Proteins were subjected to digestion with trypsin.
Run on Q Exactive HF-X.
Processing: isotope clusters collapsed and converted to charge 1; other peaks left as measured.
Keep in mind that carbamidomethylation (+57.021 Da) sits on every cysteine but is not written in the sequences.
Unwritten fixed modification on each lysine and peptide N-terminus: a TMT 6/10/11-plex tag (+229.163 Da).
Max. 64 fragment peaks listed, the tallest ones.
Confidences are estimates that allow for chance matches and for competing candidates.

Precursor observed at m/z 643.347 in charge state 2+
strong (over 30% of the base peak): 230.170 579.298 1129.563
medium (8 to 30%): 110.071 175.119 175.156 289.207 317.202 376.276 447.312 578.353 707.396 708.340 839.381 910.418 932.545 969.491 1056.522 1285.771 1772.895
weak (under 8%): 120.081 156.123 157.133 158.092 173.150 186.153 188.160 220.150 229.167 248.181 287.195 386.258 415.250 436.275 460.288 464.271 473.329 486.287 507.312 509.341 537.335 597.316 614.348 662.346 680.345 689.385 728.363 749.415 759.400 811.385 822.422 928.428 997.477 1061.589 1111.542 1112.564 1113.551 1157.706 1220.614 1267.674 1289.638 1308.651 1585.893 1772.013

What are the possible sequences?
SFDEMAK
P(correct): 99%

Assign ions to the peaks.
tag ion	230.170
b3+	579.298
y1+	376.276
y4+	707.396
b4+	708.340
b1+	317.202
y2+	447.312
b5+	839.381
y3+	578.353
b6+	910.418
a1+	289.207
y6+	969.491
b2+	464.271
y5+	822.422
immonium F	120.081
a4+	680.345
a2+	436.275
a5+	811.385
y4-H2O+	689.385